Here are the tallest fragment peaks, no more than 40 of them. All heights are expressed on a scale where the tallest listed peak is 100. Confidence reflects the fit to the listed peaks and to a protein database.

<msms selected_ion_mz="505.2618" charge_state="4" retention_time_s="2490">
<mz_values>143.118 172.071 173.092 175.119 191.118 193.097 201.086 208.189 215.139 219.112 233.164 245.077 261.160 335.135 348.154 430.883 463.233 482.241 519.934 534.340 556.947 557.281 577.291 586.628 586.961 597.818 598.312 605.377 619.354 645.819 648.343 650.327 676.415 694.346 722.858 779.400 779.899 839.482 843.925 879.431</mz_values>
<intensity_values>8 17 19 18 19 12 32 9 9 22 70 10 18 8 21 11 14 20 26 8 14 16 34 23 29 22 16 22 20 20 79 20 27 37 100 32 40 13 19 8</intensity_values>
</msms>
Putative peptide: LFAEIGPHFAERPGGYTR - 99%
Molecular formula: C93H136N26O25
Calculated mass: 2017.0170 Da
Explained intensity: 68%
Bonds covered: 9 of 17
From protein: Large ribosomal subunit protein bL17 (rplQ, A0A9R0NRD0)
Residues: 79-96
Species: Amycolatopsis mediterranei
Observed mass: 2017.018 Da
Order not fixed by the main ion series: L1-F2, F9-R12, P13-T17
Matched peaks:
722.858,y13++
233.164,a2
779.899,y14++ isotope
694.346,y12++
577.291,y10++
779.400,y14++
201.086,AE internal
586.961,y16+++ isotope
519.934,y14+++
586.628,y16+++
219.112,FA internal
348.154,FAE internal
645.819,y11++
482.241,y13+++
650.327,y6
173.092,AE-CO internal
191.118,FA-CO internal
843.925,y15++
175.119,y1
261.160,b2
463.233,y12+++
430.883,y11+++
879.431,y16++

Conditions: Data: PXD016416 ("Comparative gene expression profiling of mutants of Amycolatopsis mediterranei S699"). The sample derives from Amycolatopsis mediterranei S699. Recorded for this sample: material: cells. Protease used: trypsin. Acquisition instrument: Q Exactive.